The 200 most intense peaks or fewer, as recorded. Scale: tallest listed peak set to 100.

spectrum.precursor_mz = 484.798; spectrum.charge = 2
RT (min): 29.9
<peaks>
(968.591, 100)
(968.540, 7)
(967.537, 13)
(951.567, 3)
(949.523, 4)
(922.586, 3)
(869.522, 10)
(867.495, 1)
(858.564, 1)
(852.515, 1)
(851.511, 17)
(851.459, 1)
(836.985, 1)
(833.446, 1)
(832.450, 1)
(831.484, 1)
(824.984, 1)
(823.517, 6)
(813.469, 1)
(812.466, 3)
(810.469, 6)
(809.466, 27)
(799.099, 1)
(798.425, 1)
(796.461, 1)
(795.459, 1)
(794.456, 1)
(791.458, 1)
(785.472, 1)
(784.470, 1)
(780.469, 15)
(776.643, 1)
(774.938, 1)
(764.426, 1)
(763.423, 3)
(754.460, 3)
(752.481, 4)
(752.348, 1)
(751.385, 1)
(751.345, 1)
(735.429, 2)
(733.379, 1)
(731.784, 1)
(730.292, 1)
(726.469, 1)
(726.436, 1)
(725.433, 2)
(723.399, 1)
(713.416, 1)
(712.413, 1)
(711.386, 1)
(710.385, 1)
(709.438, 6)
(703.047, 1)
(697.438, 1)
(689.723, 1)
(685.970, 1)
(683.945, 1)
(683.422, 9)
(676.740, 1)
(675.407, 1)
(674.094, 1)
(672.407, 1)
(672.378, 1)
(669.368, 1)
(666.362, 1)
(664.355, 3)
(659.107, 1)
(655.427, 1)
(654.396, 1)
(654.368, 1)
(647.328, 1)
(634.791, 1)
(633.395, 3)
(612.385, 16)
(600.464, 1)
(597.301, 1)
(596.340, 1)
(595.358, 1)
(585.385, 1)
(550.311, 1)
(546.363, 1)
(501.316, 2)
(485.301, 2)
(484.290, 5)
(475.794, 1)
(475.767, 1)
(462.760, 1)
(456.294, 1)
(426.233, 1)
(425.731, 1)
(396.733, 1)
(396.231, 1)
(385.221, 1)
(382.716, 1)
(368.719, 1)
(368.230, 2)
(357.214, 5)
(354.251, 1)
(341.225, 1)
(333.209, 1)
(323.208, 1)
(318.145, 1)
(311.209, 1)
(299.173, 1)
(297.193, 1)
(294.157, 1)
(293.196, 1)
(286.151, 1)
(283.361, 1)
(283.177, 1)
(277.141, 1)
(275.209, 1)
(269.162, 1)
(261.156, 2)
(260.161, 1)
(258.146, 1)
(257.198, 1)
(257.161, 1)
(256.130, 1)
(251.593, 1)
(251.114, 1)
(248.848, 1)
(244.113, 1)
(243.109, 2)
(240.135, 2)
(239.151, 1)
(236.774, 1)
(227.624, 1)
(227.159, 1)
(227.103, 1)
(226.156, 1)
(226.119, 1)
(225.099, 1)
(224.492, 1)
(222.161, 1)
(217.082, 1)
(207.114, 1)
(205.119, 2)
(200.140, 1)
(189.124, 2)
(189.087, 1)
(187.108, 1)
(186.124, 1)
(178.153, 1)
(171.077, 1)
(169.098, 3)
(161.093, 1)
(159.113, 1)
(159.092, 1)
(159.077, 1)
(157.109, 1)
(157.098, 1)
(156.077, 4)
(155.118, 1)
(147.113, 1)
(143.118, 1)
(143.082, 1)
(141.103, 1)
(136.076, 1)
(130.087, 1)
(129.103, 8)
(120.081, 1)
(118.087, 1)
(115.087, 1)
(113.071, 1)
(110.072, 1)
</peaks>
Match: REVVKPAAV
Confidence: 95%
PTMs: none
Chemical formula: C43H77N13O12
Cleavages seen: 6 of 8
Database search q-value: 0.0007
Protein: Selenocysteine insertion sequence-binding protein 2 (SECISBP2, Q96T21)
Residues: 256-264
Taxon: Homo sapiens
Order not fixed by the main ion series: R1-E2, V4-K5
Ions assigned: 118.087 y1; 189.124 y2; 240.135 PAA internal; 260.161 y3; 286.151 b2; 297.193 KPA internal; 357.214 y4; 368.230 KPAA internal; 385.221 b3; 475.794 precursor-H2O^2+; 595.358 b5-NH3; 612.385 b5; 709.438 b6; 752.481 a7; 780.469 b7; 823.517 a8; 851.511 b8; 852.515 b8 iso1; 968.591 precursor
Another precursor seems to contribute: GTPSRILSH [z=2] - 156.077 y1; 159.077 b2; 243.109 y2; 256.130 b3; 712.413 y6; 725.433 b7; 809.466 y7; 812.466 b8

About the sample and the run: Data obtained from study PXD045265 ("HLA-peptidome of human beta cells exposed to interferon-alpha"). The sample was obtained from Homo sapiens. Experimental condition: strain: ECN90 beta-cell line; material: pancreatic beta cells; treatment: interferon-alpha; fraction: even HPLC fractions pool. Take into account that no protease digestion was applied to these peptides. Acquisition instrument: Q Exactive HF.